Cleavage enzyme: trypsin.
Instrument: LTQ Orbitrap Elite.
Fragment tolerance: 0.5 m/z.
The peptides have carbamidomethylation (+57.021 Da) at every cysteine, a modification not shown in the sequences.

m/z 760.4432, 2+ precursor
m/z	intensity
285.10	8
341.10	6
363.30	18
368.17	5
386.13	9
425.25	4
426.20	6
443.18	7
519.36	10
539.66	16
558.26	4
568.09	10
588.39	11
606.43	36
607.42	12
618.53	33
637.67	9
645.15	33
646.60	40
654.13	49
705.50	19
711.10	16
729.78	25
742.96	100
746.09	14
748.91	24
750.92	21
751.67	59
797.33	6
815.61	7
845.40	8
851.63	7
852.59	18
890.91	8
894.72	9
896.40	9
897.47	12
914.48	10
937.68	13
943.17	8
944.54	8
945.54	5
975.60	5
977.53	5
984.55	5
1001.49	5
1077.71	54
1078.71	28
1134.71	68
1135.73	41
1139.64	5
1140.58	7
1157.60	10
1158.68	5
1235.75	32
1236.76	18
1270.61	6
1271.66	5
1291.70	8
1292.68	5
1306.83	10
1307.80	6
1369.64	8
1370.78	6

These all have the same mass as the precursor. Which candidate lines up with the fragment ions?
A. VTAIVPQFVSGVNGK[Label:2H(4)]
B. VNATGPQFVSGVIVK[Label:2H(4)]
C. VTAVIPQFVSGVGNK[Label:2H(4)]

VNATGPQFVSGVIVK[Label:2H(4)], listed as B.

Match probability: 0.99
Annotation:
- y3, 363.30
- y5, 519.36
- y6, 606.43
- y7, 705.50
- y8, 852.59
- y10, 1077.71
- y10^2, 539.66
- y11, 1134.71
- y11^2, 568.09
- y12, 1235.75
- y12^2, 618.53
- y13, 1306.83
- y13^2, 654.13
- y14^2, 711.10
- b3, 285.10
- b4, 386.13
- b5, 443.18
- b8, 815.61
- b9, 914.48
- b10, 1001.49
- b12, 1157.60
- b13, 1270.61
- b14, 1369.64
- y6-H2O, 588.39
- y13-H2O^2, 645.15
- b4-H2O, 368.17
- b5-H2O, 425.25
- b5-NH3, 426.20
- b8-H2O, 797.33
- b9-H2O, 896.40
- b9-NH3, 897.47
- b10-NH3, 984.55
- b12-H2O, 1139.64
- b12-NH3, 1140.58
- precursor-H2O^2, 751.67
- y6 13C, 607.42
- y10 13C, 1078.71
- y11 13C, 1135.73
- b12 13C, 1158.68
- y12 13C, 1236.76
- b13 13C, 1271.66
- y13 13C, 1307.80
- b14 13C, 1370.78